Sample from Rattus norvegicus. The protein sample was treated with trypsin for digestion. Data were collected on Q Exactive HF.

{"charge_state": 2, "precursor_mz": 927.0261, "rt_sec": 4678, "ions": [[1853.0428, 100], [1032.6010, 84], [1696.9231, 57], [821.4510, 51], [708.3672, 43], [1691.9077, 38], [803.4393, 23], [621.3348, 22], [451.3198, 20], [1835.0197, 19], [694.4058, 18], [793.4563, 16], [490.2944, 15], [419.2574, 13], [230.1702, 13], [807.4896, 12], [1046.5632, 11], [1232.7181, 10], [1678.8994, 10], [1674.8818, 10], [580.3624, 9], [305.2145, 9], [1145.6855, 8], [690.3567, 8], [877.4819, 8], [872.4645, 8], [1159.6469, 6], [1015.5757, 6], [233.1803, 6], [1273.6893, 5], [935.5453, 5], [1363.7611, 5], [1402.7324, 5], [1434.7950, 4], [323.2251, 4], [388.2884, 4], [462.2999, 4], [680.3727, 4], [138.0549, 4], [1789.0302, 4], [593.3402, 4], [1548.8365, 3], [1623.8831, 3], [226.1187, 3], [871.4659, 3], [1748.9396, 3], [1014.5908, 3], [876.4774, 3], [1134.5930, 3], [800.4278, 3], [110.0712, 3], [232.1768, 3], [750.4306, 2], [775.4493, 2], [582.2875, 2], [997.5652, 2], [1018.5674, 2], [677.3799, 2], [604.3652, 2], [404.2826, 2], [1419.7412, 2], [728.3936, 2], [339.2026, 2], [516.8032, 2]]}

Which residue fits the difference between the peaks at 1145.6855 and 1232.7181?
Taking the difference yields 87.0326, in agreement with serine (S), residue mass 87.0320.

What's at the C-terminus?
It is lysine (K).

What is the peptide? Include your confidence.
[TMTpro]-NAMSLPQLNEK[TMTpro]
Confidence in the match: confident, 99%
Could also be: none in contention

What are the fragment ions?
int PQ at 226.1187, cleaved tag at 305.2145, int LPQ at 339.2026, b1 at 419.2574, y1 at 451.3198, a2 at 462.2999, b2 at 490.2944, y6^2+ at 516.8032, y2 at 580.3624, int PQLNE at 582.2875, a3 at 593.3402, b3 at 621.3348, y3-NH3 at 677.3799, a4 at 680.3727, b4-H2O at 690.3567, y3 at 694.4058, b4 at 708.3672, a5 at 793.4563, b5-H2O at 803.4393, y4 at 807.4896, b5 at 821.4510, y5 at 935.5453, y6-H2O at 1014.5908, y6-NH3 at 1015.5757, a7 at 1018.5674, y6 at 1032.6010, b7 at 1046.5632, y7 at 1145.6855, b8 at 1159.6469, y8 at 1232.7181, b9 at 1273.6893, y9 at 1363.7611, b10 at 1402.7324, y10 at 1434.7950, parent at 1853.0428

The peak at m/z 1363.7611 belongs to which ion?
The ion at m/z 1363.7611 is y9, corresponding to the last 9 residues (MSLPQLNEK), charge 1+.